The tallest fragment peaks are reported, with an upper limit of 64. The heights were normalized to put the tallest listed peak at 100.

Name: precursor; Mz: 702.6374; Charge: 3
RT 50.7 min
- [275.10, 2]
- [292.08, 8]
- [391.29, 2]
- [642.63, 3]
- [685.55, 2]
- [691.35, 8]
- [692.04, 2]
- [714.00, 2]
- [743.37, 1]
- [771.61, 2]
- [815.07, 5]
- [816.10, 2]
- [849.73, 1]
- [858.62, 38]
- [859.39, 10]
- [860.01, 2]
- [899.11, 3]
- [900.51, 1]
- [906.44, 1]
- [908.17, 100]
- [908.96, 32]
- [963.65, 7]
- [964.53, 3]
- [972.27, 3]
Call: YQVSSDGYNWYWHDGTK
Probability: 99%
Modified residues: none | Precursor error: -0.5 ppm | Backbone bonds with an ion: 8 of 16 | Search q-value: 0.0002 | Precursor neutral mass: 2104.890 Da | Order not shown by the fragments: Y1-Q2, G7-Y8, N9-W10, W12-K17
Fragment annotation:
* 292.08 = b(2)
* 391.29 = b(3)
* 714.00 = y(11)++
* 743.37 = y(6)
* 771.61 = y(12)++
* 815.07 = y(13)++
* 858.62 = y(14)++
* 899.11 = y(15)-H2O++
* 900.51 = b(8)
* 906.44 = y(7)
* 908.17 = y(15)++

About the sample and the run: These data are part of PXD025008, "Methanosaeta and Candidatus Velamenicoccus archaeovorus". Conditions of this sample: run type: fraction series; organism: Methanosaeta and Candidatus Velamenicoccus archaeovorus (enrichment culture); material: cells; medium: methanogenic medium with limonene as carbon source; extract: 10 000 S pellet (10kS cells); fraction: gel slice 02. Peptides were produced with trypsin as the protease. Tandem mass spectra were obtained on LTQ Orbitrap Velos by means of CID fragmentation. Fragment m/z values are accurate only to about 0.5.